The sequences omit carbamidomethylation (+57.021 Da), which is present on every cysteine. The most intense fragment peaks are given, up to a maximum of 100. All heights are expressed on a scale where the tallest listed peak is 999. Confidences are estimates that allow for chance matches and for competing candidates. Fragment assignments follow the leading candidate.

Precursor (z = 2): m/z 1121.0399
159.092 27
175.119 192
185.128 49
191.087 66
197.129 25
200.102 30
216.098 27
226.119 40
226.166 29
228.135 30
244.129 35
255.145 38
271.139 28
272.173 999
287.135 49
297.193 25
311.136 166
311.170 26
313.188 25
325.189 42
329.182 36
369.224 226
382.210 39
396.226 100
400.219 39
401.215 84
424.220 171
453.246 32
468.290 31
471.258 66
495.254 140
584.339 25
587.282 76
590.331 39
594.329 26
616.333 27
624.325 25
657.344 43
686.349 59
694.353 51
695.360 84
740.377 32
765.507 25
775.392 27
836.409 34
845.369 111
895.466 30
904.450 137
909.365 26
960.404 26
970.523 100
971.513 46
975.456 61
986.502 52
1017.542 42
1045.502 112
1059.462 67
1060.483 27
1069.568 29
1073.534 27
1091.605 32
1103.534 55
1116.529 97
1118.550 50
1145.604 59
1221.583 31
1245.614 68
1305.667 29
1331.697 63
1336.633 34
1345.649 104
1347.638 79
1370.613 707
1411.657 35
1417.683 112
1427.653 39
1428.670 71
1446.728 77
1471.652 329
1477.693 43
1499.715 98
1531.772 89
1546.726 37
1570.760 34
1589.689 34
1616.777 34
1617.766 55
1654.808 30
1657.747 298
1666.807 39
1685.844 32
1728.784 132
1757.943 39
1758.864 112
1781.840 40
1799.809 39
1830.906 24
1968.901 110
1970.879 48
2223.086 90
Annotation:
- imm. W, 159.09
- y1, 175.12
- b2, 185.13
- int(GSA), 216.10
- y2-NH3, 287.14
- int(AIGS), 329.18
- y3, 401.22
- b7, 584.34
- y5, 587.28
- y7, 845.37
- y8, 960.40
- y9, 1059.46
- y12, 1370.61
- y13, 1471.65
- b16, 1654.81
- y14, 1657.75
- y15, 1728.78
- y16, 1799.81
Interpretation: IAIGSAAWTPVDVDEEGEPER
ID confidence: 95%
Runners-up: IAIGSAAWTPVDVDEEGEEPR [5%]
The order of two neighbouring residues is in doubt.
Modified residues: none
Calculated monoisotopic mass: 2240.0597 Da
Intensity explained: 29%
Cleavages seen: 12 of 20
Protein match: Cell shape-determining protein MreB (mreB1, A0ABY3Z5X3)
Location: 213-233
Precursor neutral mass: 2240.065 Da
Order taken from the database: I1-A2, I3-S5, P10-D12, G17-E18, P19-E20

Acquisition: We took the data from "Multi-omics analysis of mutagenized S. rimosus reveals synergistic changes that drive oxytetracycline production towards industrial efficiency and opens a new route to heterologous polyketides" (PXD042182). The sample comes from Streptomyces rimosus subsp. rimosus. The sample: material: cells. The proteins underwent trypsin digestion. The experiment used Q Exactive HF as its mass spectrometer. Multiply charged fragments may be listed at their singly charged m/z, since the data were charge-deconvoluted.